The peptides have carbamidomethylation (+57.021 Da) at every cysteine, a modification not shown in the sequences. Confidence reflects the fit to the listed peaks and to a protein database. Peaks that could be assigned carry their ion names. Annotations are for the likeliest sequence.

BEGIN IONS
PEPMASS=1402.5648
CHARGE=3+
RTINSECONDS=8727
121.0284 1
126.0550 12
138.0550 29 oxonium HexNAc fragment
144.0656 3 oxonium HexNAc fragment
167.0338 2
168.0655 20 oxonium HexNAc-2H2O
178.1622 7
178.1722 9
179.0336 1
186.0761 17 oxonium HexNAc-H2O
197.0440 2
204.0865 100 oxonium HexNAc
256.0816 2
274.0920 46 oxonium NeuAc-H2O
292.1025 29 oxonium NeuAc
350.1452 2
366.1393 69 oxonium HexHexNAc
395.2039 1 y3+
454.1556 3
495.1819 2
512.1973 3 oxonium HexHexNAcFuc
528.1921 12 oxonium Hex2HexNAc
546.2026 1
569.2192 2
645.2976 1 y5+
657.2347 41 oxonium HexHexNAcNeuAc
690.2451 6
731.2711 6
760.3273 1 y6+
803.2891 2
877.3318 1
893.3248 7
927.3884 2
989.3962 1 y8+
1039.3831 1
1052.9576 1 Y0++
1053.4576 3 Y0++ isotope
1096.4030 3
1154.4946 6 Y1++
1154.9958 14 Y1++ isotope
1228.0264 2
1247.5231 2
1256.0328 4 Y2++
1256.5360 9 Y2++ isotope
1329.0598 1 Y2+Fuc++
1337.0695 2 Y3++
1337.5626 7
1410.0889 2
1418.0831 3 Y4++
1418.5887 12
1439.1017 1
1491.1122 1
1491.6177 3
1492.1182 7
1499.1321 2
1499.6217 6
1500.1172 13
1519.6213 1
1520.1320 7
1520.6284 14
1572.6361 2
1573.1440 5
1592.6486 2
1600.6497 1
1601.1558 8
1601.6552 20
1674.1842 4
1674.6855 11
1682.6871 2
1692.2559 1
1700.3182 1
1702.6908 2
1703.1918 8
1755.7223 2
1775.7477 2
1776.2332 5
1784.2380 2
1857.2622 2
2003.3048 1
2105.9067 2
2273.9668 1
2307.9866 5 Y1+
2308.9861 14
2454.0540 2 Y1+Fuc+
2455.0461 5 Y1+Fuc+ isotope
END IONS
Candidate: LDWLGN[+2100.7615]CSGLNDDSYGYR
Match probability: 0.90
Also possible: -
Modified residues: an N-glycan of composition HexNAc5Hex4Fuc1NeuAc1 on N6
Molecular formula: C171H261N31O89S
Theoretical neutral mass: 4204.6571 Da
Error: +3.7 ppm
Matched intensity: 63%
Source protein: Sodium/potassium-transporting ATPase subunit beta-1 (Atp1b1, P14094)
Residues: 153-170

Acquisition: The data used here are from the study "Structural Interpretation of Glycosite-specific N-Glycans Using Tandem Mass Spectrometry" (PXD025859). Sample details: organism: Mus musculus; material: brain; treatment: untreated; extract: C18 desalting, MAX then HILIC glycopeptide enrichment. Digestion enzyme: trypsin. MS/MS on Orbitrap Fusion Lumos, fragmentation by HCD.